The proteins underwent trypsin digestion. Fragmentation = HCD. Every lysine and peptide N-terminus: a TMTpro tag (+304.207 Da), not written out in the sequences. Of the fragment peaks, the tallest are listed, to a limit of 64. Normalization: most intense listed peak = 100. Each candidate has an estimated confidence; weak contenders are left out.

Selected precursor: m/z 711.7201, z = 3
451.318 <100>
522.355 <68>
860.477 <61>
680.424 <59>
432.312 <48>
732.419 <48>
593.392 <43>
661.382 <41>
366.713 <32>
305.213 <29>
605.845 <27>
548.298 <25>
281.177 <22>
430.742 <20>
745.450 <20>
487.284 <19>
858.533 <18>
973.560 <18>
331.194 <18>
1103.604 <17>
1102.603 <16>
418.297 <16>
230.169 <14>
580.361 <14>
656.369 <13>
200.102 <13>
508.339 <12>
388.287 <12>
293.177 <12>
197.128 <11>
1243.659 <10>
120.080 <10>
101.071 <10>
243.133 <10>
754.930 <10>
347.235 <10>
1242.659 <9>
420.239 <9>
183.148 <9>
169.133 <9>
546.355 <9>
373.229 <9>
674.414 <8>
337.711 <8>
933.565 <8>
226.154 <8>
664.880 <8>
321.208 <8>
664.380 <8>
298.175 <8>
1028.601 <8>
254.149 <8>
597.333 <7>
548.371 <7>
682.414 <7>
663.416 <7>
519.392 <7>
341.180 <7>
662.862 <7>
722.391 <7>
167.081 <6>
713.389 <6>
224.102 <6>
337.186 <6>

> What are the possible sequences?
DQIAQLEAS[Phospho]LSAAK 99%

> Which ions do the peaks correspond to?
451.318 y1
522.355 y2
860.477 b5
680.424 y4
732.419 b4
593.392 y3
661.382 b3
305.213 whole tag
548.298 b2
973.560 b6
1103.604 b7 isotope
1102.603 b7
200.102 internal AQ
1243.659 b9-H3PO4 isotope
101.071 immonium Q
243.133 internal LE
1242.659 b9-H3PO4
420.239 b1
933.565 y7-H3PO4

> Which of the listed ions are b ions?
b1, b2, b3, b4, b5, b6 and b7.